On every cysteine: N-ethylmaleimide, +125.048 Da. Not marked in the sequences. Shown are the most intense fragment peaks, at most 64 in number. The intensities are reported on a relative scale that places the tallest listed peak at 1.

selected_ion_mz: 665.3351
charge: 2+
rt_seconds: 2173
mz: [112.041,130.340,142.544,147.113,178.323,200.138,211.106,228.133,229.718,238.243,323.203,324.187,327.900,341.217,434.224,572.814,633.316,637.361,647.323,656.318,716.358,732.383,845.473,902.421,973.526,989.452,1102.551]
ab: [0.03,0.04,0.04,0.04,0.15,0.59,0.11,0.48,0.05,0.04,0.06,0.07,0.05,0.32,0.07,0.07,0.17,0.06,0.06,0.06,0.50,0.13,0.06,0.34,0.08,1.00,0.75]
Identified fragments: 147.113 y1 | 434.224 y4 | 716.358 y7 | 902.421 y9 | 989.452 y10 | 228.133 b2 | 341.217 b3 | 211.106 b2-17 | 323.203 b3-18 | 200.138 a2
Assignment: NLLSGEPANSAEK
Certainty: 99%
Calculated mass: 1328.6572 Da; Matched intensity: 65%; Bonds covered: 6 of 12; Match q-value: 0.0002; Protein match: Cleft lip and palate associated transmembrane protein (FGENESH: predicted gene_12.90, A0A0K3CK40); Protein's organism: Rhodotorula toruloides; Observed mass: 1328.656 Da; Order not shown by the fragments: N1-L2, G5-E6, P7-N9, S10-E12
Likely interfering peptide: VQEQLVGSGGVEK [z=2] - 633.316 y7 | 732.383 y8 | 845.473 y9 | 973.526 y10

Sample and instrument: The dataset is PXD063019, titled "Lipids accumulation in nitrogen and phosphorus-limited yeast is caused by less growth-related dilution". Species in the dataset: Yarrowia lipolytica and Rhodotorula toruloides. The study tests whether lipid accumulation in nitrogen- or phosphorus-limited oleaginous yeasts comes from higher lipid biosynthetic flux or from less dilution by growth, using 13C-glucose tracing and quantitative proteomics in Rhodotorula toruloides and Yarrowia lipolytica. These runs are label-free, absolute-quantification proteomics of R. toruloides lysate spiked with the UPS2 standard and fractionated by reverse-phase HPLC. Conditions of this sample: strain: IFO0880; material: cells; method: label-free data-dependent acquisition, Orbitrap Fusion Lumos. enzyme=trypsin. Method used for fragmentation: HCD.